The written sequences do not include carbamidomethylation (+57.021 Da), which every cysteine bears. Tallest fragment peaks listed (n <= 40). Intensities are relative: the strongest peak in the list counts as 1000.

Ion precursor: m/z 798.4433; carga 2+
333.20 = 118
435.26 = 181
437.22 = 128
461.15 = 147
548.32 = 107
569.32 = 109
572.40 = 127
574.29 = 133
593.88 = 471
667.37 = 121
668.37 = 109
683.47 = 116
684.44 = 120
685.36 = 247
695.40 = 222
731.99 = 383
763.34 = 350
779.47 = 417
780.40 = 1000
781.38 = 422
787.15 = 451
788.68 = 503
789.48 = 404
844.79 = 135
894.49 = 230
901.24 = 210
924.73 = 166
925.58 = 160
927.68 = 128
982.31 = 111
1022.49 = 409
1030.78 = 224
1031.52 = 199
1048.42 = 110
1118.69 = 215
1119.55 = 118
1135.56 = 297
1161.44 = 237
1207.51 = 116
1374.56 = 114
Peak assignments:
435.26: y4
548.32: y5 +I
695.40: y6 +F
894.49: y8 +QA
1022.49: y9 +Q
1135.56: y10 +I
763.34: y13(2+) +M(+15.99)EI
461.15: b4
574.29: b5 +I
1048.42: b9
1161.44: b10 +I
1374.56: b12 +NV
1118.69: y10-NH3
685.36: b6-NH3
1031.52: b9-NH3
1119.55: y10-NH3 iso1
Best hit: AM(+15.99)EIIQQAFINVAK(+4.03), probability 99%
Molecular formula: C71H114[2H]4N18O21S
Calculated mass: 1594.8691 Da
Intensity explained: 35%
Backbone bonds with an ion: 8 of 13
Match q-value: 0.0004
From protein: Interferon-induced GTP-binding protein Mx2 (MX2, P20592)
Measured neutral mass: 1594.872 Da

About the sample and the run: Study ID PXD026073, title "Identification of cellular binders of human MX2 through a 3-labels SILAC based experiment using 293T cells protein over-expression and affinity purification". Source organism: Homo sapiens. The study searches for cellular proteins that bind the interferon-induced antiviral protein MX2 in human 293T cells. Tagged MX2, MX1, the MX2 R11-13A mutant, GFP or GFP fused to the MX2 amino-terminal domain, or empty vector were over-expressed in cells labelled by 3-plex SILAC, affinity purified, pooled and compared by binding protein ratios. Digestion protease: trypsin. Acquisition was done on LTQ Orbitrap Velos. Fragments were measured at unit resolution, so match them within 0.5 m/z.